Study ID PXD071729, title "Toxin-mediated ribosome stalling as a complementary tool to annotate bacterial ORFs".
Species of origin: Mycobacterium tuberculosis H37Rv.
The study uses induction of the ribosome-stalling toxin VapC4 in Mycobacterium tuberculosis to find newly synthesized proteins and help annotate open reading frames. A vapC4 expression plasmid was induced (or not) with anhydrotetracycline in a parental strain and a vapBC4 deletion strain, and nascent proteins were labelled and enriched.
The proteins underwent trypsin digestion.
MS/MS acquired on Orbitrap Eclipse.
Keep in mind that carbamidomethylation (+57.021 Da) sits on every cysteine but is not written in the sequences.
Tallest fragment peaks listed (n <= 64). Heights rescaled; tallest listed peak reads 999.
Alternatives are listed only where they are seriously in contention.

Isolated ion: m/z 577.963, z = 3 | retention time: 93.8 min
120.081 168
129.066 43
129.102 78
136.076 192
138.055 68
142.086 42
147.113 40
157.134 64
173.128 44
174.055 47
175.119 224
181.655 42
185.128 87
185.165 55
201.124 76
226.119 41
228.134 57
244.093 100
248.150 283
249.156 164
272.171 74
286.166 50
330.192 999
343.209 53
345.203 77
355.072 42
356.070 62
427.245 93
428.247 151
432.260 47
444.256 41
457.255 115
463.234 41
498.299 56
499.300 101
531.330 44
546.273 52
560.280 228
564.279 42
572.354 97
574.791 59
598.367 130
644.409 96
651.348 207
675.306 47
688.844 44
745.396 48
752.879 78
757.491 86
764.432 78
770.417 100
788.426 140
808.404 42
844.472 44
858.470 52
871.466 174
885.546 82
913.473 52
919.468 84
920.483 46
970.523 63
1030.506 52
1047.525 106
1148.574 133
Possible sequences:
* VQGADLTQMTDKTAPR - 99%
Chemical formula: C71H122N22O26S
Monoisotopic mass: 1730.8621 Da
Order not shown by the fragments: V1-Q2, G3-A4, D5-L6, T10-D11
Peaks accounted for:
m/z 175.119: y1
m/z 228.134: b2
m/z 244.093: GAD internal
m/z 272.171: y2
m/z 343.209: y3
m/z 444.256: y4
m/z 572.354: y5
m/z 574.791: y10^2+
m/z 688.844: y12^2+
m/z 752.879: y14^2+
m/z 770.417: y7-H2O
m/z 788.426: y7
m/z 919.468: y8
m/z 1030.506: y9-NH3
m/z 1047.525: y9
m/z 1148.574: y10